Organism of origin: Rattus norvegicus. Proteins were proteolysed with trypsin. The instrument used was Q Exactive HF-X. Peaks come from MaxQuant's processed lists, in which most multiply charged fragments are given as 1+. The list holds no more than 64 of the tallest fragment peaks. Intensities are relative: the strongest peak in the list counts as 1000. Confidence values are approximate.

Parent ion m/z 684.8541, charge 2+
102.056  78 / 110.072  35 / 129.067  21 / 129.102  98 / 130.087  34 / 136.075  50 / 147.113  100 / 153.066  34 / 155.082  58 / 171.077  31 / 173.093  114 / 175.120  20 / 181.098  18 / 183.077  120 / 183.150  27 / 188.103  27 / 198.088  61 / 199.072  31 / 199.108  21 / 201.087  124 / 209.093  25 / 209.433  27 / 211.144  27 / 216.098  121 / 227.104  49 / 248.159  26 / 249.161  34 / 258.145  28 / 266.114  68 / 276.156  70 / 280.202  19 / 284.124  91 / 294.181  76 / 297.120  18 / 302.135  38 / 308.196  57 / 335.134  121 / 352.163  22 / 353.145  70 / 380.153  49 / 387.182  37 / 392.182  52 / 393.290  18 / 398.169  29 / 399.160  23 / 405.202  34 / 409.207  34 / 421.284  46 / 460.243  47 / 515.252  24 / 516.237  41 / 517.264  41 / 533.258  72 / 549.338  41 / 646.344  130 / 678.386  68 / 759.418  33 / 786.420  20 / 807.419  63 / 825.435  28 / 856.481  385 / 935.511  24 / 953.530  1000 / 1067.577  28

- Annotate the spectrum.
  - y1, 147.11
- y2, 276.16
- y3, 405.20
- y4, 533.26
- y5, 646.34
- y7, 856.48
- y8, 953.53
- y9, 1067.58
- b2, 201.09
- b3, 302.14
- y1-H2O, 129.10
- y1-NH3, 130.09
- y2-H2O, 258.15
- y4-H2O, 515.25
- b2-H2O, 183.08
- b3-H2O, 284.12
- b4-H2O, 398.17
- a1, 102.06
- a2, 173.09
- internal PI-CO, 183.15
- internal TN-CO, 188.10
- internal TN-H2O, 198.09
- internal PI, 211.14
- internal TN, 216.10
- internal PPI, 308.20
- internal PPII, 421.28
- internal PPIIQ, 549.34
- internal PPIIQE, 678.39

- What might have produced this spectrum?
  1. EATNPPIIQEEK - 99%